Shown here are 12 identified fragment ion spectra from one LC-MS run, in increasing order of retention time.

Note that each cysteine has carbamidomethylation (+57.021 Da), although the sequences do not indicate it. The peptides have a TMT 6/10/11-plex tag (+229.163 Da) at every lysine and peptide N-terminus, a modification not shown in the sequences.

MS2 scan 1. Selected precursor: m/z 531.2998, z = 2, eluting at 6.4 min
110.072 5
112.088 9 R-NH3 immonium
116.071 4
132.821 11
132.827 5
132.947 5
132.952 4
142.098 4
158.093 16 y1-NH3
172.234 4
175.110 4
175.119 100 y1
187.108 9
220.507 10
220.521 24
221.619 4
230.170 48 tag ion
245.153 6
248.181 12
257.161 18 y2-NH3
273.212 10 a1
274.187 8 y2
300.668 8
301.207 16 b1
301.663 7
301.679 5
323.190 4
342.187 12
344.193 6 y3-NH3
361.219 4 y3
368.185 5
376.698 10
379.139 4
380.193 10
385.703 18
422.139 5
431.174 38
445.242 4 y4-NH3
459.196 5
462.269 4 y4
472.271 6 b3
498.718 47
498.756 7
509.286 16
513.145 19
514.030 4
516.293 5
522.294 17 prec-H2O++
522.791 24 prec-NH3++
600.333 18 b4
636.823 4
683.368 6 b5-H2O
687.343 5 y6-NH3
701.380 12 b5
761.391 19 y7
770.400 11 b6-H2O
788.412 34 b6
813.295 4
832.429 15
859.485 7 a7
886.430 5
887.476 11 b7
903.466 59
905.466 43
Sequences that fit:
  AGNQTSVR | very high, 99%
Mods: only the fixed ones; Monoisotopic mass: 1060.5828 Da; Bond coverage: 6 of 7; Observed mass: 1060.585 Da

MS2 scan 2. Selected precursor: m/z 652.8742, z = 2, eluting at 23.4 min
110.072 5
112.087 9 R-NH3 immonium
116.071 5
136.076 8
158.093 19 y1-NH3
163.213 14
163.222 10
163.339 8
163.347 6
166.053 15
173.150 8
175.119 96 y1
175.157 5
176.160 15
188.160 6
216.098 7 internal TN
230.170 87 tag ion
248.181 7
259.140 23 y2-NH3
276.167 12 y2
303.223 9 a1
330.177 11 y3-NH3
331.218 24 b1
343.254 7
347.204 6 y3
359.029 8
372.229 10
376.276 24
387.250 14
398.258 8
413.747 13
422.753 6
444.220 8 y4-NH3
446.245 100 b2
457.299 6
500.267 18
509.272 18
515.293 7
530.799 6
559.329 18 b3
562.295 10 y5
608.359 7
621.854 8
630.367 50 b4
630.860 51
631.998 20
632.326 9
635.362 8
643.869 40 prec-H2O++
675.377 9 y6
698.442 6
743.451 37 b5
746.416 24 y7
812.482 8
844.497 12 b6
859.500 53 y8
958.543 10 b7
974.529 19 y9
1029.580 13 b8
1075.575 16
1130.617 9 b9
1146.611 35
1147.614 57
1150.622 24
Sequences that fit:
  TDIAITNATR | very high, 99%
Mods: only the fixed ones; Monoisotopic mass: 1303.7299 Da; Bond coverage: 9 of 9; Observed mass: 1303.734 Da

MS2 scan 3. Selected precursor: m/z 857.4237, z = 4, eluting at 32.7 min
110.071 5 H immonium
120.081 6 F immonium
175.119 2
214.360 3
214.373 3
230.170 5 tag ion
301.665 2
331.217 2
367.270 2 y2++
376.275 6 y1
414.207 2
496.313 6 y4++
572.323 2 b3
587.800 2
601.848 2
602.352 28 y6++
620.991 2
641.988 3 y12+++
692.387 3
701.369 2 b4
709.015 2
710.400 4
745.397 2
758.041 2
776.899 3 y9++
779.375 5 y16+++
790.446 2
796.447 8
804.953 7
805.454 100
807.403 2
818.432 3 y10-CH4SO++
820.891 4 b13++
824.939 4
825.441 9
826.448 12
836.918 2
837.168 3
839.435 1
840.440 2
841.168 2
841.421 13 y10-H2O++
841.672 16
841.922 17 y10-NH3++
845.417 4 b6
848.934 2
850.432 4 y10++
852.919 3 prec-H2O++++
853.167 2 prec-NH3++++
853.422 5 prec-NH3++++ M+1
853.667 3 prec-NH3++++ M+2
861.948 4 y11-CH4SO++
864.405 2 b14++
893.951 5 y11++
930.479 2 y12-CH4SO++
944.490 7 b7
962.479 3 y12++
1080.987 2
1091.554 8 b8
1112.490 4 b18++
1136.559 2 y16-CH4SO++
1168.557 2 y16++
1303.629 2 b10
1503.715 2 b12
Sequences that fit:
  NEVESGVFPDAEHSFSM[+15.9949]DPDEEKK | very high, 99%
Mods: oxidation on M17; Monoisotopic mass: 3425.6542 Da; Bond coverage: 14 of 23; Observed mass: 3425.666 Da

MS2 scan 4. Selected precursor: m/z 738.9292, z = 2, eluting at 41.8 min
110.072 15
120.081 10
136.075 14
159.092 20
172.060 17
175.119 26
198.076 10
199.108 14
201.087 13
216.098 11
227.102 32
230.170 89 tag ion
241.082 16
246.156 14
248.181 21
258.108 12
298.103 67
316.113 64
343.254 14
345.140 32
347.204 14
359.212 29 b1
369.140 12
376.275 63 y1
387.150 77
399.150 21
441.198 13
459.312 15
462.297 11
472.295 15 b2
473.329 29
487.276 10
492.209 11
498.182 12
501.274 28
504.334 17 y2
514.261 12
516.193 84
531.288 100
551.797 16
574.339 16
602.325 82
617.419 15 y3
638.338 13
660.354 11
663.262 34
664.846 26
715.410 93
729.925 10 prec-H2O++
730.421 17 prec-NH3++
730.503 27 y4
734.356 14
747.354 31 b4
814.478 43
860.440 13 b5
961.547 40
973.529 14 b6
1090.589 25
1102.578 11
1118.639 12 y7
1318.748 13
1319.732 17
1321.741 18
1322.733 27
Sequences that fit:
  ELCDILQK | very high, 99%
Mods: only the fixed ones; Monoisotopic mass: 1475.8423 Da; Bond coverage: 6 of 7; Observed mass: 1475.844 Da

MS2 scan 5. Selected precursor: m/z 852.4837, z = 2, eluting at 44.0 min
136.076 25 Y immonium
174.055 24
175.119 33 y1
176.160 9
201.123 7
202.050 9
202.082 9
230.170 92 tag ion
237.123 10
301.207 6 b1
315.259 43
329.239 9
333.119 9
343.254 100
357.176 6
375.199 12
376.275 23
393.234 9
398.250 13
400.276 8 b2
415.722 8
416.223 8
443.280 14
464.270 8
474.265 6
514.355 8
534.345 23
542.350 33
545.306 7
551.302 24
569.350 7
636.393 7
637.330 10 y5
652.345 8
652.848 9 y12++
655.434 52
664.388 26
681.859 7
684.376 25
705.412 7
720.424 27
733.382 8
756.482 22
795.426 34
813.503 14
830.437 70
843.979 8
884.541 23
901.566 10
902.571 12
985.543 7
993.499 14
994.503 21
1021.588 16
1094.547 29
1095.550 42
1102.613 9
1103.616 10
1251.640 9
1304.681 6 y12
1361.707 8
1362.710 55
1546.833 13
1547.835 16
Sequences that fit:
  AVAGLLTPDEGYIR | high, 90%
Mods: only the fixed ones; Monoisotopic mass: 1702.9457 Da; Bond coverage: 4 of 13; Observed mass: 1702.953 Da
Likely co-fragmented peptide: LPEDTSIWGTK (2+), giving 376.275 (y1); 534.345 (y3); 569.350 (b3); 684.376 (b4); 720.424 (y4); 985.543 (b7); 1021.588 (y7); 1362.710 (y10)

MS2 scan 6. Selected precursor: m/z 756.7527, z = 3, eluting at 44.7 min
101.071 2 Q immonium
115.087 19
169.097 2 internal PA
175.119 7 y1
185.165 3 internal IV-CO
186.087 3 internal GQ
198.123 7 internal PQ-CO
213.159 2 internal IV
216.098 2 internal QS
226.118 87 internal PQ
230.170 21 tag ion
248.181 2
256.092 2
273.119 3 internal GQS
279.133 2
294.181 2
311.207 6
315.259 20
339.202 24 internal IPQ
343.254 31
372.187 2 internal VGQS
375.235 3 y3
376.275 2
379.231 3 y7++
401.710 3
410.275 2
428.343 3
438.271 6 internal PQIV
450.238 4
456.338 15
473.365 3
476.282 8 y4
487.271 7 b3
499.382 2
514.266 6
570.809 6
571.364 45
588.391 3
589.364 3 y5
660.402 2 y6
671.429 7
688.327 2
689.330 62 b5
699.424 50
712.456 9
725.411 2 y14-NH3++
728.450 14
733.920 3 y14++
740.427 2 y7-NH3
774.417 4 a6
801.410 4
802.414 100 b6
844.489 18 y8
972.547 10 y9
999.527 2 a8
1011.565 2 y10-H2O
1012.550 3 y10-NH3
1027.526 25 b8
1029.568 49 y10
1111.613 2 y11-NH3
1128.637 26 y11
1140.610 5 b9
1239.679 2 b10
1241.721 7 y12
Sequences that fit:
  AADSDIPQIVGQSPAITSLR | very high, 99%
Mods: only the fixed ones; Monoisotopic mass: 2267.2324 Da; Bond coverage: 14 of 19; Observed mass: 2267.236 Da

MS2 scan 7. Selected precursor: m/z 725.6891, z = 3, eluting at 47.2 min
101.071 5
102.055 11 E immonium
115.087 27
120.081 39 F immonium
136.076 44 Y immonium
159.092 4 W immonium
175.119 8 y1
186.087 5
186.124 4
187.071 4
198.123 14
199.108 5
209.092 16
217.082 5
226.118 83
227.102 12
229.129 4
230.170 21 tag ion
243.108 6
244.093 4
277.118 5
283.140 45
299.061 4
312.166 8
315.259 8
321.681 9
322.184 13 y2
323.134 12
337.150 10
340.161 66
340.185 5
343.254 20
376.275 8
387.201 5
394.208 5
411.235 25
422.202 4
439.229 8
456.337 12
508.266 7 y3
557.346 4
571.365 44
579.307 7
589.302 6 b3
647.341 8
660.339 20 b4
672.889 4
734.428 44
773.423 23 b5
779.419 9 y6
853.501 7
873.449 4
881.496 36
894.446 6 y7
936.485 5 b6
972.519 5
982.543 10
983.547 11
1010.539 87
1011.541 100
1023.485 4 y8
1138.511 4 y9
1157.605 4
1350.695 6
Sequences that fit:
  TEEALYTDEDGTLWFR | very high, 99%
Mods: only the fixed ones; Monoisotopic mass: 2174.0371 Da; Bond coverage: 11 of 15; Observed mass: 2174.045 Da

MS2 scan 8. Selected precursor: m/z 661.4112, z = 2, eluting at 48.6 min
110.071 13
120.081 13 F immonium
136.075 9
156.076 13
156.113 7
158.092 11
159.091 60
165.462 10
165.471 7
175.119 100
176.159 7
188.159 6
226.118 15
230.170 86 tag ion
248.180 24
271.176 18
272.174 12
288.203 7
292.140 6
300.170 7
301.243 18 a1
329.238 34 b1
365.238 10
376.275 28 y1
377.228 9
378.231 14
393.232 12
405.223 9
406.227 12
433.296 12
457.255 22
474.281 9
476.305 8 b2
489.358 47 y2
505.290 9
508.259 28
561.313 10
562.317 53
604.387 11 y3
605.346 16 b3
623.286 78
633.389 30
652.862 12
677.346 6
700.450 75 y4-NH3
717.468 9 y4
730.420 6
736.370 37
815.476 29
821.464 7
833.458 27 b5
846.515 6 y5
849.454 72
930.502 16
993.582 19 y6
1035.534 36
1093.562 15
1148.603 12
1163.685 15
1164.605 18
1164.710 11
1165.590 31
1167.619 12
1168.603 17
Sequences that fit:
  VFEIDLK | very high, 99%
Mods: only the fixed ones; Monoisotopic mass: 1320.8059 Da; Bond coverage: 6 of 6; Observed mass: 1320.808 Da
Likely co-fragmented peptide: YDDLIWIR (2+), giving 175.119 (y1); 288.203 (y2); 474.281 (y3); 508.259 (b2); 623.286 (b3); 736.370 (b4); 815.476 (y6); 849.454 (b5); 930.502 (y7); 1035.534 (b6)

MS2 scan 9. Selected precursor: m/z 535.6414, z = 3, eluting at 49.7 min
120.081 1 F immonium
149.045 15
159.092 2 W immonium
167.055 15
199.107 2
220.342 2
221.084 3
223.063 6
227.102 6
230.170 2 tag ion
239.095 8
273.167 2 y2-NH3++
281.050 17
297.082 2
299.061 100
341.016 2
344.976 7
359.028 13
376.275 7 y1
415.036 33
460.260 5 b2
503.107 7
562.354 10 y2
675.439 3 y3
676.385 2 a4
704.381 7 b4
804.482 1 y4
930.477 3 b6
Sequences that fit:
  ETPFPEIWK | high, 90%
Mods: only the fixed ones; Monoisotopic mass: 1603.9016 Da; Bond coverage: 6 of 8; Observed mass: 1603.902 Da

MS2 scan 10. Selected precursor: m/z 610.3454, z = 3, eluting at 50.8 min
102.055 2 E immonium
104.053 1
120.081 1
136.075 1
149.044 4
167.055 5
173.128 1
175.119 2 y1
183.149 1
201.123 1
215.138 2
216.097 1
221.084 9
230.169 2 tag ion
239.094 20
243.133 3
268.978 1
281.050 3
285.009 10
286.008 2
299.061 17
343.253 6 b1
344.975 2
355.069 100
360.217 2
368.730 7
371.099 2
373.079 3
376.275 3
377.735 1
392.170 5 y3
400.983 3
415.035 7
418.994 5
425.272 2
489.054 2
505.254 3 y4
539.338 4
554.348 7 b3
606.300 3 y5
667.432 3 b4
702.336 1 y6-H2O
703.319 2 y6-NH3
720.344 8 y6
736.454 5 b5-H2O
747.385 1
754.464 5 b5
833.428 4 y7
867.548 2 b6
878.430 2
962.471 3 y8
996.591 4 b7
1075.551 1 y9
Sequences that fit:
  IPNLSLEINTLGCR | very high, 99%
Mods: only the fixed ones; Monoisotopic mass: 1828.0080 Da; Bond coverage: 11 of 13; Observed mass: 1828.014 Da

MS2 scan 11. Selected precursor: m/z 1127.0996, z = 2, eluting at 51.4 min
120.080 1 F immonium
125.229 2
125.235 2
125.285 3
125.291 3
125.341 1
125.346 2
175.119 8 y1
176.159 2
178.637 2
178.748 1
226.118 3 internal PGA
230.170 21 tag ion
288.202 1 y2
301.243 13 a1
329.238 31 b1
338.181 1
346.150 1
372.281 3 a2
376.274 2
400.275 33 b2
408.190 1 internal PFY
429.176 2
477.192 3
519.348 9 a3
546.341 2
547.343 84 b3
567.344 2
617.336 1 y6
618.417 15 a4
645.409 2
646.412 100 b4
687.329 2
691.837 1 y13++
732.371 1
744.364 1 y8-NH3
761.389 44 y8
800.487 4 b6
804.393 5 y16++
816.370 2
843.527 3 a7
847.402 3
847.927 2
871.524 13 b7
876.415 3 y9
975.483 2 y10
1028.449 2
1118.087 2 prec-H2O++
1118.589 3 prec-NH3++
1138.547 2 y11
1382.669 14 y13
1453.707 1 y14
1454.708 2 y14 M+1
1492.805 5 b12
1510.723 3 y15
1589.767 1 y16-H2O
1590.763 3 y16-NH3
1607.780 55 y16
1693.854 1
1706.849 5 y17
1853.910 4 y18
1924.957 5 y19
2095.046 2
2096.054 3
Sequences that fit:
  VAFVPGAPFYVDGSGGNTLR | very high, 99%
Mods: only the fixed ones; Monoisotopic mass: 2252.1793 Da; Bond coverage: 14 of 19; Observed mass: 2252.185 Da

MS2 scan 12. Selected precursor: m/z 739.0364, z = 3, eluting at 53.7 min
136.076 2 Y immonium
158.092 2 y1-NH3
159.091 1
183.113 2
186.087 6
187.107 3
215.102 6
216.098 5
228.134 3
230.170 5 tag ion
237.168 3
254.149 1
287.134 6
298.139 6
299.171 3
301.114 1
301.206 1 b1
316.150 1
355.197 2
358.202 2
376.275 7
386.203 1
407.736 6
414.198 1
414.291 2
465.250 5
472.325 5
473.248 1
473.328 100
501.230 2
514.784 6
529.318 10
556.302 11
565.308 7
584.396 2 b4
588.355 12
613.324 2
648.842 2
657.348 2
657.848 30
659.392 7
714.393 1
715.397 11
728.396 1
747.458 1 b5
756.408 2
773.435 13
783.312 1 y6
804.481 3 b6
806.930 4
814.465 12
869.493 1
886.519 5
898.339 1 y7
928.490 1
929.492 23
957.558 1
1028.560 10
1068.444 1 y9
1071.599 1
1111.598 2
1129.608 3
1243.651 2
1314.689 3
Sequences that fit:
  AGLIYGLTEGLDMETSCR | high, 90%
Mods: only the fixed ones; Monoisotopic mass: 2214.0863 Da; Bond coverage: 7 of 17; Observed mass: 2214.087 Da

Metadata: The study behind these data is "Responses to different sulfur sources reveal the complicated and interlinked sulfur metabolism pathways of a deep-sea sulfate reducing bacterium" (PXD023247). Origin (species): Oceanidesulfovibrio marinus. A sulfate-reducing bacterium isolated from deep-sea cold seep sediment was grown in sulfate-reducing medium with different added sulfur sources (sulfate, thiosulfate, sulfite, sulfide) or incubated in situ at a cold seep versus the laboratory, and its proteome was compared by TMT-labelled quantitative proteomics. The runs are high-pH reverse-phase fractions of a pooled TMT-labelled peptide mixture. Sample details: run type: fraction series; strain: CS1; material: cells. The proteins had been digested by trypsin. The measurements used Q Exactive Plus as the mass spectrometer and HCD for fragmentation.